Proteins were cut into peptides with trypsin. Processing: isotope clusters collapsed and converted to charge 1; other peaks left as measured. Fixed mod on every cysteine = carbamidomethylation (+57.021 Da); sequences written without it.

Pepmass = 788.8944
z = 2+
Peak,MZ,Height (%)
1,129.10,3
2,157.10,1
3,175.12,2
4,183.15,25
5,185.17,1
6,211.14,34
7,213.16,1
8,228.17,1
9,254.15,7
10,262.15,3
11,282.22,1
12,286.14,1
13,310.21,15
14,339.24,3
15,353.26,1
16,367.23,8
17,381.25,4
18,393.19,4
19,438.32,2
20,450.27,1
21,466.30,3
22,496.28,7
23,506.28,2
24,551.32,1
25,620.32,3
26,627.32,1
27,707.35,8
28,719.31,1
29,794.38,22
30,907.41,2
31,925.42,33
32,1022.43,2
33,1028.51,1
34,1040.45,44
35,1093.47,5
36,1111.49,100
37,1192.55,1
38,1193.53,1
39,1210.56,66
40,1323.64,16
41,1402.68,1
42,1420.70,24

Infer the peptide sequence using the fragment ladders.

The precursor ion at m/z 788.8944 carries charge 2+, so its neutral mass is 1575.774 Da.

y ladder, starting at 19.018 for water plus a proton, read from the C-terminus:
y1 175.12: +156.10 = R
y2 262.15: +87.03 = S
y3 393.19: +131.04 = M
y4 506.28: +113.09 = L/I
y5 620.32: +114.04 = N
y6 707.35: +87.03 = S
y7 794.38: +87.03 = S
y8 925.42: +131.04 = M
y9 1040.45: +115.03 = D
y10 1111.49: +71.04 = A
y11 1210.56: +99.07 = V
y12 1323.64: +113.08 = L/I
y13 1420.70: +97.06 = P
Last y ion to whole peptide (MH+): 156.08 = a gap, perhaps R, or G + V

b fragments, read from the N-terminus, starting with one proton (1.007):
b(n) 157.10: +156.09 = a gap, perhaps R, or G + V
b(n) 254.15: +97.05 = P
b(n) 367.23: +113.08 = L/I
b(n) 466.30: +99.07 = V
b(n) 1402.68: +936.38 = an unread stretch
From: last b ion; to: whole peptide (MH+ - H2O); difference: 156.09 = R

Result: {156.09}PLVADMSSNLMSR, incomplete where a mass is shown. L stands for leucine or isoleucine, which have the same mass.

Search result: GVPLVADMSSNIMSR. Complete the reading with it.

156.09 = GV (calculated 156.090)
The whole peptide comes to 1575.775 Da, against 1575.774 measured.

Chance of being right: 0.99
Ion assignments: [(175.12, "y1"), (262.15, "y2"), (393.19, "y3"), (506.28, "y4"), (620.32, "y5"), (707.35, "y6"), (794.38, "y7"), (925.42, "y8"), (1040.45, "y9"), (1111.49, "y10"), (1210.56, "y11"), (1323.64, "y12"), (1420.70, "y13"), (157.10, "b2"), (254.15, "b3"), (367.23, "b4"), (466.30, "b5"), (1402.68, "b14"), (907.41, "y8-H2O"), (1022.43, "y9-H2O"), (1093.47, "y10-H2O"), (1192.55, "y11-H2O"), (1193.53, "y11-NH3"), (129.10, "a2"), (339.24, "a4"), (183.15, "int(PL-CO)"), (185.17, "int(LV-CO)"), (211.14, "int(PL)"), (213.16, "int(LV)"), (286.14, "int(VAD)"), (310.21, "int(VPL)"), (381.25, "int(PLVA)"), (496.28, "int(PLVAD)"), (627.32, "int(PLVADM)")]